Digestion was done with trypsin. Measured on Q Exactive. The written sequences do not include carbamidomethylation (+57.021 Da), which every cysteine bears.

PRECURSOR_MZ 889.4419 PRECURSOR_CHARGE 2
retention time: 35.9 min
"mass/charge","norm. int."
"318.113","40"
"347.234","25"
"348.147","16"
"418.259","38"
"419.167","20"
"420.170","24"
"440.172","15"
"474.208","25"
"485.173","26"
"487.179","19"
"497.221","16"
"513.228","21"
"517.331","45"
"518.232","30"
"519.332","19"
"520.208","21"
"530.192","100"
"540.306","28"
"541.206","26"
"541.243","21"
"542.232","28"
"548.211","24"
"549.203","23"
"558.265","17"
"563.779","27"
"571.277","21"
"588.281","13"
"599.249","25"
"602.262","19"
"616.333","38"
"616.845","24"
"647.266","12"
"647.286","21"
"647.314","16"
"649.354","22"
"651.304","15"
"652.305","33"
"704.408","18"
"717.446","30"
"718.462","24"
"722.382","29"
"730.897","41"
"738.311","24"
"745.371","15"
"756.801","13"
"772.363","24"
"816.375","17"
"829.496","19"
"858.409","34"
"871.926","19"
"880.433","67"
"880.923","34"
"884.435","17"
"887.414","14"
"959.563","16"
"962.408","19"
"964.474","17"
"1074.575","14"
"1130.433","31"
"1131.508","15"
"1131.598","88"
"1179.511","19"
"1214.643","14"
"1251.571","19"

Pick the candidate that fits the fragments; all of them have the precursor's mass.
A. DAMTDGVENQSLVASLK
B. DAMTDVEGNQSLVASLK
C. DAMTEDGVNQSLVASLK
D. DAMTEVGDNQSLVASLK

(D)
b and y ions matched: 8 for A, 8 for B, 9 for C and 12 for D.

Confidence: near certain
Assigned peaks:
318.113	b3
347.234	y3
418.259	y4
419.167	b4
517.331	y5
520.208	a5
530.192	b5-H2O
548.211	b5
647.266	b6
717.446	y7
722.382	y14-NH3 2+
730.897	y14 2+
880.433	precursor-H2O 2+
880.923	precursor-NH3 2+
959.563	y9
1074.575	y10
1130.433	b11-H2O
1131.598	y11